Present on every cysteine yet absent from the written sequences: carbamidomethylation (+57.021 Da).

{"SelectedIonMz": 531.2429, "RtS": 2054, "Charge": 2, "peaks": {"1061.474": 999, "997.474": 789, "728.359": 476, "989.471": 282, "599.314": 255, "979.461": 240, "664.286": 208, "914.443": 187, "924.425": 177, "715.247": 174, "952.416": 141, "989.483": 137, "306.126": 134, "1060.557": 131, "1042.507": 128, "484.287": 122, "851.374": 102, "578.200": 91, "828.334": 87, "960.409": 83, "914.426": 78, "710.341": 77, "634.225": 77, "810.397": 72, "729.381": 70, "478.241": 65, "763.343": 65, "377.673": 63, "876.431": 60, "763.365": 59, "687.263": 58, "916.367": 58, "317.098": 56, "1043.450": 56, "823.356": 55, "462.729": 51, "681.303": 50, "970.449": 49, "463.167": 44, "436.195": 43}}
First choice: M[Oxidation]WEDHLSK (confidence 0.99)
Modified residues: oxidation on M1
Intensity explained: 45%
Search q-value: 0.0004
Matched peaks:
- parent, 1061.474
- y6, 728.359
- y5, 599.314
- y7, 914.443
- b5, 715.247
- a2, 306.126
- y4, 484.287
- b7-64, 851.374
- b4, 578.200
- b6, 828.334
- y6-18, 710.341
- b3, 463.167

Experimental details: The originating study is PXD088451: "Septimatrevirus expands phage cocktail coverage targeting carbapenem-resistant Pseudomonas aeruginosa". Peptides were produced with trypsin as the protease. The instrument was timsTOF HT.